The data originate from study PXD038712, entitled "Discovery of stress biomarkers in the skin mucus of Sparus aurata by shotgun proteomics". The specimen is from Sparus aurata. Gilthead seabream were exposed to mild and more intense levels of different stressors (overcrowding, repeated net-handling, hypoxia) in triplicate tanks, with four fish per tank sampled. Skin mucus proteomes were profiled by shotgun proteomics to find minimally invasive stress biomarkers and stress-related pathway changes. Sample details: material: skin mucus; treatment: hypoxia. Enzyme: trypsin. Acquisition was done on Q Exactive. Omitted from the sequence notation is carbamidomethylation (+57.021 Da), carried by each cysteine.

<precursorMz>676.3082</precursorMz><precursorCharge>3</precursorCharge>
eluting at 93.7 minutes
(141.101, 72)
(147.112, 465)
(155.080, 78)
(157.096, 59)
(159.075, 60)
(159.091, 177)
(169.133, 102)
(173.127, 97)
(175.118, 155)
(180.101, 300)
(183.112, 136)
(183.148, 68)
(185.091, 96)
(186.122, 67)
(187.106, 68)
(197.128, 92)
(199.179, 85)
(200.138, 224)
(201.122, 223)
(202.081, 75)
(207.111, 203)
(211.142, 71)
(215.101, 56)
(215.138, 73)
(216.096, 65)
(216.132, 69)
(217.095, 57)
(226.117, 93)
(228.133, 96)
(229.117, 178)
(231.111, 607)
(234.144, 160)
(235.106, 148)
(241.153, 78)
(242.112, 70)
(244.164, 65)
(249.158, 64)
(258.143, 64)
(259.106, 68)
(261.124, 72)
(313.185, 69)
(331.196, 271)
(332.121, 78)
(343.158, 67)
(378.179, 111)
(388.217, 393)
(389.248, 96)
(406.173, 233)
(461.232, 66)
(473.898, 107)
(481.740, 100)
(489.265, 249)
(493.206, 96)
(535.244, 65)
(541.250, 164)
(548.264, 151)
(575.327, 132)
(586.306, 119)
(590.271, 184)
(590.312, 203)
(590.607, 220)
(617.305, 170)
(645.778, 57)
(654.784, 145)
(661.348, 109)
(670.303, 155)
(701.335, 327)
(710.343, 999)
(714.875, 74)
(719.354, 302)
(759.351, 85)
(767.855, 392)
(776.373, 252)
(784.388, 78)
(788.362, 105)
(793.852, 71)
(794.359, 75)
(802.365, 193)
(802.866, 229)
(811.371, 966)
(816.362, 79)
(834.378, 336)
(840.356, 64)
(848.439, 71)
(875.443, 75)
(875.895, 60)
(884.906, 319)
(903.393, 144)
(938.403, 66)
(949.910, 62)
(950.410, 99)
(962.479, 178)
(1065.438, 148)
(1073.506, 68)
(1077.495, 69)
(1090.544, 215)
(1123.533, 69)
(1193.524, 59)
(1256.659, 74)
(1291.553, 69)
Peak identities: 147.112: y1 | 234.144: y2 | 331.196: y3 | 388.217: y4 | 489.265: y5 | 590.312: y6 | 719.354: y7 | 834.378: y8 | 962.479: y9 | 481.740: y9^2+ | 1077.495: y10 | 617.305: y11^2+ | 710.343: y12^2+ | 767.855: y13^2+ | 811.371: y14^2+ | 541.250: y14^3+ | 884.906: y15^2+ | 590.271: y15^3+ | 259.106: b2 | 406.173: b3 | 493.206: b4 | 950.410: b7 | 1065.438: b8 | 1193.524: b9 | 654.784: b10^2+ | 216.132: y2-18 | 313.185: y3-18 | 157.096: y3-18^2+ | 816.362: y8-18 | 802.365: y14-18^2+ | 802.866: y14-17^2+ | 875.895: y15-18^2+ | 645.778: b10-18^2+ | 840.356: b14-17^2+ | 231.111: a2 | 378.179: a3 | 670.303: p-18^3+ | 155.080: int. GP | 159.075: int. TG | 185.091: int. PS | 207.111: int. FS-28 | 217.095: int. FS-18 | 235.106: int. FS | 242.112: int. GPS | 343.158: int. TGPS | 586.306: int. WRDK | 159.091: immonium W | 590.607: y15^3+ isotope
Best candidate: [Gln->pyro-Glu]-QFFSDWRDKDETTGPSK
Estimated confidence: 99%
Modified residues: cyclisation to pyroglutamate on the N-terminus | Mass error: -2.0 ppm | Matched intensity: 64% | Backbone bonds with an ion: 15 of 16 | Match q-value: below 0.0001 | Protein match: Scinderin like b (scinlb, A0A671XT38) | Species: Sparus aurata | Observed mass: 2025.903 Da | Residues the ladder does not order: Q1-F2